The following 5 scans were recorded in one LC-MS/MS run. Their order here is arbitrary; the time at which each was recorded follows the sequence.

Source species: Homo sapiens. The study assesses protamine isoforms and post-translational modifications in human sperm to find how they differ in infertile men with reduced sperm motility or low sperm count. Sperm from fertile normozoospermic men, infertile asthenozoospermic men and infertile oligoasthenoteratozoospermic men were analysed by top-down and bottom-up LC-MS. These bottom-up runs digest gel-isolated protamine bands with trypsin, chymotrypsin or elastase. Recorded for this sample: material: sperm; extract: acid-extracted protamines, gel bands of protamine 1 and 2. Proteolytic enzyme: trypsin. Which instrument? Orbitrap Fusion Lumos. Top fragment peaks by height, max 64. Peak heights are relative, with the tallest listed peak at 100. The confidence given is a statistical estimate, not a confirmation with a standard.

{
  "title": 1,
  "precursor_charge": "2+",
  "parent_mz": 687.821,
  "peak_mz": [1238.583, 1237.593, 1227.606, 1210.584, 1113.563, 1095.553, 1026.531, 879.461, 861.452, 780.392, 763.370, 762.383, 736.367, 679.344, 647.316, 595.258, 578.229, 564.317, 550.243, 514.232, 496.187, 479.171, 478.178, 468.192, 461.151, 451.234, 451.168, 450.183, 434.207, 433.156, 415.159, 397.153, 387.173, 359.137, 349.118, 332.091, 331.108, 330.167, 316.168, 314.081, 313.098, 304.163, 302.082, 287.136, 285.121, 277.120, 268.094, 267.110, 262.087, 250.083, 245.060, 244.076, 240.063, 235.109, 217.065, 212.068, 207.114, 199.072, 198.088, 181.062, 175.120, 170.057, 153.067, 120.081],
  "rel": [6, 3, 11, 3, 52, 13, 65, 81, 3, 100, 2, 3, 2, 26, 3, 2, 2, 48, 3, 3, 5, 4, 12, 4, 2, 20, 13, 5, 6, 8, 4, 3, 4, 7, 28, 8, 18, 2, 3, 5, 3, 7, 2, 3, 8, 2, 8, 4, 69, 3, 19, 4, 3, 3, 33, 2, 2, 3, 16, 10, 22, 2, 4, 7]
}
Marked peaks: y1 +R = 175.120, y2 +E = 304.163, y3 +F = 451.234, y4 +I = 564.317, y5 +D = 679.344, y6 +T = 780.392, y7 +V = 879.461, y8 +F = 1026.531, y9 +S = 1113.563, y10 +N = 1227.606, b2 +M[Oxidation]N = 262.087, b3 +S = 349.118, b4 +F = 496.187, b5 +V = 595.258, y2-NH3 = 287.136, y3-NH3 = 434.207, y6-H2O = 762.383, y6-NH3 = 763.370, y7-H2O = 861.452, y9-H2O = 1095.553, y10-NH3 = 1210.584, b2-CH4SO = 198.088, b2-H2O = 244.076, b2-NH3 = 245.060, b3-CH4SO = 285.121, b3-H2O = 331.108, b3-NH3 = 332.091, b4-H2O = 478.178, b5-NH3 = 578.229, a4 = 468.192, int SF-CO = 207.114, int SF = 235.109, int FE = 277.120, int TDI = 330.167, F immonium = 120.081
Match: M[Oxidation]NSFVTDIFER
Confidence in the match: 99%
Competing matches: -
Recorded at 23.1 min

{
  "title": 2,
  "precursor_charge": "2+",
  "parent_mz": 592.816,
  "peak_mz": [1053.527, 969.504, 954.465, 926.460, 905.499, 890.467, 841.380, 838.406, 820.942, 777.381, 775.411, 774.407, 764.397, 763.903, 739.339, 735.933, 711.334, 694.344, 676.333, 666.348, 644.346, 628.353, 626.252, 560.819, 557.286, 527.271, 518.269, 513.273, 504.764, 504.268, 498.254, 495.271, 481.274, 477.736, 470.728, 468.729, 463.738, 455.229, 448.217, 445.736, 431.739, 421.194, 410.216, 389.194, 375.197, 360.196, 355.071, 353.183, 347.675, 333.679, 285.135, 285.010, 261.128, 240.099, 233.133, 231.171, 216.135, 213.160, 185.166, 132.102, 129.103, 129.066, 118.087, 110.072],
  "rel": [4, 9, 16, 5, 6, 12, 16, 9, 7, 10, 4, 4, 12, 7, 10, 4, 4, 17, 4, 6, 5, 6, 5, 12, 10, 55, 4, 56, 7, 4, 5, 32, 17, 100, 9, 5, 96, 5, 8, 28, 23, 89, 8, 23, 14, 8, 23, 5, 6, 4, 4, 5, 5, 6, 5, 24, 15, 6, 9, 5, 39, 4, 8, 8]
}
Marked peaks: y1 +I = 132.102, y2 +V = 231.171, y5 +HM[Oxidation]I = 628.353, y8 +GHF = 969.504, b2 +SK = 216.135, b4 +GH = 410.216, b5 +F = 557.286, b6 +H = 694.344, b6²⁺ = 347.675, b7 +M[Oxidation] = 841.380, b7²⁺ = 421.194, b8 +I = 954.465, b8²⁺ = 477.736, b9 +V = 1053.527, b9²⁺ = 527.271, y2-H2O = 213.160, y8-CH4SO = 905.499, b6-H2O = 676.333, b7-CH4SO = 777.381, b8-CH4SO = 890.467, b8-H2O²⁺ = 468.729, b9-H2O²⁺ = 518.269, a6 = 666.348, prec-CH4SO²⁺ = 560.819, int M[Oxidation]I-CO = 233.133, int M[Oxidation]I = 261.128, int HF = 285.135, int M[Oxidation]IV = 360.196, H immonium = 110.072
Match: SKGHFHM[Oxidation]IVI
Confidence in the match: 99%
Competing matches: -
Recorded at 15.4 min

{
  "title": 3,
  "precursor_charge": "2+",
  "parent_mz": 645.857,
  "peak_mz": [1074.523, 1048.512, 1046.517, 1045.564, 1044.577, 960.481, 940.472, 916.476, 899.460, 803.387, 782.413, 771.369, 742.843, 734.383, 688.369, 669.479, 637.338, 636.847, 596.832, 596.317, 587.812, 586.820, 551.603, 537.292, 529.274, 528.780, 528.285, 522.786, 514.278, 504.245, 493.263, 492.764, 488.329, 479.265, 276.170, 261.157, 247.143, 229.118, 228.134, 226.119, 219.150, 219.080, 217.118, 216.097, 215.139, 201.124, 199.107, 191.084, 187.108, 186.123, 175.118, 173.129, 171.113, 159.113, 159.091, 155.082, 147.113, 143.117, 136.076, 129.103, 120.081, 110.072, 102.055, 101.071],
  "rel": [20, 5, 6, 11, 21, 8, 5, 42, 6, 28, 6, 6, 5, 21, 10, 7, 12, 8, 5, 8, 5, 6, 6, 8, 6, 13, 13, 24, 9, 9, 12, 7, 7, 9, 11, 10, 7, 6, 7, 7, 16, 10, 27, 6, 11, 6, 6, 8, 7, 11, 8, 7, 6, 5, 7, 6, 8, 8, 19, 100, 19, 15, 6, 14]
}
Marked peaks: y1 +K = 147.113, y2 +N = 261.157, y4 +NE = 504.245, y6 +AL = 688.369, y7 +D = 803.387, y8 +I = 916.476, y9 +K = 1044.577, y9²⁺ = 522.786, y10²⁺ +F = 596.317, b2 +VF = 247.143, b4 +KI = 488.329, y1-H2O = 129.103, y8-NH3 = 899.460, y9-NH3²⁺ = 514.278, y10-NH3²⁺ = 587.812, a2 = 219.150, prec-H2O²⁺ = 636.847, prec-NH3²⁺ = 637.338, E immonium = 102.055, F immonium = 120.081
Match: VFKIDALNENK
Confidence in the match: 99%
Competing matches: -
Recorded at 18.6 min

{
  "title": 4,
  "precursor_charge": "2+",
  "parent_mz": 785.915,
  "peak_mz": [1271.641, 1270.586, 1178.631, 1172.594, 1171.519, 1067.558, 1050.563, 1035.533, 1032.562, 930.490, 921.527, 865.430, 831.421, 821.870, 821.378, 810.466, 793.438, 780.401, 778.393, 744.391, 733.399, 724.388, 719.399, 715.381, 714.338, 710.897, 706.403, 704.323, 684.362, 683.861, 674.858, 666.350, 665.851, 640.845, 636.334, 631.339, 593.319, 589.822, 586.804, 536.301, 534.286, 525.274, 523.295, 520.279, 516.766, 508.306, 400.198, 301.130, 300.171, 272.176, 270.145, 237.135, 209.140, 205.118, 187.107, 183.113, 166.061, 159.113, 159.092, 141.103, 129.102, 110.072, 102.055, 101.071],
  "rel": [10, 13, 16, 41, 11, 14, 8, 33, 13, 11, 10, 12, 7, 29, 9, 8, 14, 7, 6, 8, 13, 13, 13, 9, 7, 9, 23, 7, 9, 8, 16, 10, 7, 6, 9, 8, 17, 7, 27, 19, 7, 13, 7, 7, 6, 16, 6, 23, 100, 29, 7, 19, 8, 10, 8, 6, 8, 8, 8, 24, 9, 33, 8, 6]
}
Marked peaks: y2 +VS = 205.118, y7 = 778.393, y8 +S = 865.430, y10 +GL = 1035.533, y11 +H = 1172.594, y11²⁺ = 586.804, y12²⁺ +V = 636.334, b2 +LW = 300.171, b4 +VH = 536.301, b5 +G = 593.319, b6 +L = 706.403, b7 +S = 793.438, b8 +K = 921.527, b9 +E = 1050.563, b10 +Q = 1178.631, b10²⁺ = 589.822, b12²⁺ +TS = 683.861, b13²⁺ +V = 733.399, y2-H2O = 187.107, b9-H2O = 1032.562, b11-H2O²⁺ = 631.339, b12-H2O²⁺ = 674.858, b13-H2O²⁺ = 724.388, a2 = 272.176, a4 = 508.306, int VH-CO = 209.140, int VH = 237.135, Q immonium = 101.071, E immonium = 102.055, H immonium = 110.072, W immonium = 159.092, b12²⁺+i = 684.362
Match: LWVHGLSKEQTSVS
Confidence in the match: 99%
Competing matches: -
Recorded at 18.1 min

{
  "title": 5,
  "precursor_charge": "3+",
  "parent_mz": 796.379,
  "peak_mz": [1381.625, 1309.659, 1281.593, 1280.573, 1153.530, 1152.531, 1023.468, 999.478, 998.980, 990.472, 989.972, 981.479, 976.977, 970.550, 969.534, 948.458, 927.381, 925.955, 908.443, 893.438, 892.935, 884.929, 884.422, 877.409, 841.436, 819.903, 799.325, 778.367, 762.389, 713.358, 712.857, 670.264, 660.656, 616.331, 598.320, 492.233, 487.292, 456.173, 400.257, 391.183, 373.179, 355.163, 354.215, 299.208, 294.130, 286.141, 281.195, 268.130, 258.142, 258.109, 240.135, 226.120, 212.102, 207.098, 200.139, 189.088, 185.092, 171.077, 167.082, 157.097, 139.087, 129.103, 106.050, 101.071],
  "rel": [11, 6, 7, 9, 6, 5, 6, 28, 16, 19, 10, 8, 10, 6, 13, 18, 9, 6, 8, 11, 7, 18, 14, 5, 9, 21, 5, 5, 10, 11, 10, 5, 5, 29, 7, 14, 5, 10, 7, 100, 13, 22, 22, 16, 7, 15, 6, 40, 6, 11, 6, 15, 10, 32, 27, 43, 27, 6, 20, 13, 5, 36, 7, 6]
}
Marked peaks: y1 +S = 106.050, y2 +T = 207.098, y3 +S = 294.130, y4 +P = 391.183, y5 +T = 492.233, b2 +AK = 200.139, b3 +V = 299.208, b4 +T = 400.257, b5 +S = 487.292, b6 +E = 616.331, b8 +PQ = 841.436, b9 +K = 969.534, b13²⁺ = 712.857, b14²⁺ +V = 762.389, b15²⁺ +D = 819.903, b16²⁺ +E = 884.422, b17²⁺ +Q = 948.458, b18²⁺ +T = 998.980, y2-H2O = 189.088, y16-H2O²⁺ = 877.409, b3-H2O = 281.195, b6-H2O = 598.320, b18-H2O²⁺ = 989.972, b18-NH3²⁺ = 990.472, int PS-CO = 157.097, int PS-H2O = 167.082, int PS = 185.092, int PN = 212.102, int PQ = 226.120, int EQ = 258.109, int TPS-H2O = 268.130, int TPS = 286.141, int PQK = 354.215, int EPQ = 355.163, int PNED = 456.173, Q immonium = 101.071, b13²⁺+i = 713.358, b16²⁺+i = 884.929, b18²⁺+i = 999.478
Match: AKVTSEPQKPNEDVDEQTPSTS
Confidence in the match: 99%
Competing matches: -
Recorded at 14.1 min